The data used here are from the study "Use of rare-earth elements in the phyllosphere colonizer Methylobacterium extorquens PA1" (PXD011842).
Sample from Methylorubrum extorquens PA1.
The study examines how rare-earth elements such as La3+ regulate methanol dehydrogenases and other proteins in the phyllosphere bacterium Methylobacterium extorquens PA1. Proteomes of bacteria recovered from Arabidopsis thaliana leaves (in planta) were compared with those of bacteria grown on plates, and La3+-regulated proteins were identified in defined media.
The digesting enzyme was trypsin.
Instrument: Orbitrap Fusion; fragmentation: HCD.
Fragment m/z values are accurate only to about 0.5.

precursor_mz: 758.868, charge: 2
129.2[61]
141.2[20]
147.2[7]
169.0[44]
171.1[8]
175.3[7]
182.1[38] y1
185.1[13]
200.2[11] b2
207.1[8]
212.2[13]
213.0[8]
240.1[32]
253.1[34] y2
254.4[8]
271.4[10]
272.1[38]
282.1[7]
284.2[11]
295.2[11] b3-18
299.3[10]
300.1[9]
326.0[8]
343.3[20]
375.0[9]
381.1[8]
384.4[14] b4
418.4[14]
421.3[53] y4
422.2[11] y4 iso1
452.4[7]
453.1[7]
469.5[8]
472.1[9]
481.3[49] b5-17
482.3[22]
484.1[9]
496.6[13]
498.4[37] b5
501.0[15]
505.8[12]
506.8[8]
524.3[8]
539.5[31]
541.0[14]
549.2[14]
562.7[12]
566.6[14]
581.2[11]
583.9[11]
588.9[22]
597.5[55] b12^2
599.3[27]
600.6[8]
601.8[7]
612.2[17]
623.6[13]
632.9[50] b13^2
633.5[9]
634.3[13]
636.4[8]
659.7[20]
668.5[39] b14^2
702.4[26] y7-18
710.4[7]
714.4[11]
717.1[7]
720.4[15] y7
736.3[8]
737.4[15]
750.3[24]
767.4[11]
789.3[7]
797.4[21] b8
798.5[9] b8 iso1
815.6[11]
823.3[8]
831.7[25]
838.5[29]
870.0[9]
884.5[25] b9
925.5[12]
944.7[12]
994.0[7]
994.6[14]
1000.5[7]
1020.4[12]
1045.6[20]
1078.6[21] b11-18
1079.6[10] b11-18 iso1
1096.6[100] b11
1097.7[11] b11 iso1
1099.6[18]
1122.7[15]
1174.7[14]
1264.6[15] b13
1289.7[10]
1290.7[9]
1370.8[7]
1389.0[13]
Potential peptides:
#1 KALANPSDSPDPAAY, confident
Formula: C66H101N17O24 | Backbone bonds with an ion: 9 of 14 | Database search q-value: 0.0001 | Protein match: Amino acid ABC transporter substrate-binding protein (BK022_20160, A0A1S1P2L0) | Species: Methylorubrum extorquens | Order not shown by the fragments: K1-A2, L3-A4, P6-D8, P10-D11